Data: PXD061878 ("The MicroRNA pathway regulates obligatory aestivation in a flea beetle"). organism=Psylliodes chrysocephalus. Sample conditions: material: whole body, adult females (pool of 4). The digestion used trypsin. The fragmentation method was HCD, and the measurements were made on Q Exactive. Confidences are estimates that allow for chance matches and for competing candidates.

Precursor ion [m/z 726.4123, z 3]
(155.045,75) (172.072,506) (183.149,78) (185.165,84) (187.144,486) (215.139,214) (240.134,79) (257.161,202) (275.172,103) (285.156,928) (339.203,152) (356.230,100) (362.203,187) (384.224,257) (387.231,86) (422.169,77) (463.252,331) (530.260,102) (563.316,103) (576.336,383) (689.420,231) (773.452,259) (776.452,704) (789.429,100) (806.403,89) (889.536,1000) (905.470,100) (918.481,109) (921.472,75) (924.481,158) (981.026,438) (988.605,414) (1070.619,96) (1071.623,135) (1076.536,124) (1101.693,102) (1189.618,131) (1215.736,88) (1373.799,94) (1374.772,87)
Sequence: GNLVYSGLSANLVLSLLTSGAK, probability 99%
Modifications: none
Theoretical neutral mass: 2176.2103 Da
Mass error: +2.2 ppm
Bond coverage: 14 of 21
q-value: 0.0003
Precursor neutral mass: 2176.215 Da
Matched peaks:
b(2)-NH3 155.045
b(2) 172.072
internal LT-CO 187.144
internal LT 215.139
a(3) 257.161
y(3) 275.172
b(3) 285.156
a(4) 356.230
y(4) 362.203
b(4) 384.224
y(5) 463.252
b(5)-NH3 530.260
y(6) 576.336
y(7) 689.420
y(8) 776.452
y(9) 889.536
y(10) 988.605
b(11) 1076.536
y(11) 1101.693
b(12) 1189.618
y(12) 1215.736
y(14) 1373.799